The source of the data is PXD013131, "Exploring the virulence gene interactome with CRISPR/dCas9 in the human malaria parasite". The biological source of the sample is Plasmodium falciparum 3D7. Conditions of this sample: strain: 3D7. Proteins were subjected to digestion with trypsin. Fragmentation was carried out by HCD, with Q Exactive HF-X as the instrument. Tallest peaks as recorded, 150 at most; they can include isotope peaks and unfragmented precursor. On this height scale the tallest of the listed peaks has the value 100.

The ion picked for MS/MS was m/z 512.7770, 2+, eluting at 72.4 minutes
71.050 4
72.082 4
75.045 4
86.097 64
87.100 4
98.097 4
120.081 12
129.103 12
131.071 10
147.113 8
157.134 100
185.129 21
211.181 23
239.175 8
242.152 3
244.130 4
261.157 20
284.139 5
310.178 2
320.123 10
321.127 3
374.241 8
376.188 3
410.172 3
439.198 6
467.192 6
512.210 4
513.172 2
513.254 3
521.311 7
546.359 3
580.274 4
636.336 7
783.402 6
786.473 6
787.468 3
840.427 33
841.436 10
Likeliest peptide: ALGFDFLNK (firm)
PTMs: none; Molecular formula: C49H73N11O13; Error: +0.5 ppm; Backbone bonds with an ion: 7 of 8; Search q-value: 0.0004; Precursor neutral mass: 1023.539 Da; Order not fixed by the main ion series: A1-L2
Explained peaks:
- 157.134: a2
- 86.097: imm. L/I
- 840.427: y7
- 185.129: b2
- 261.157: y2
- 120.081: imm. F
- 129.103: y1-H2O
- 841.436: y7 13C
- 320.123: int(GFD)
- 374.241: y3
- 147.113: y1
- 521.311: y4
- 636.336: y5
- 467.192: int(GFDF)
- 783.402: y6
- 244.130: y2-NH3
- 87.100: imm. L/I 13C
- 376.188: int(DFL)
- 242.152: b3
- 321.127: int(GFD) 13C
- 410.172: int(FDF)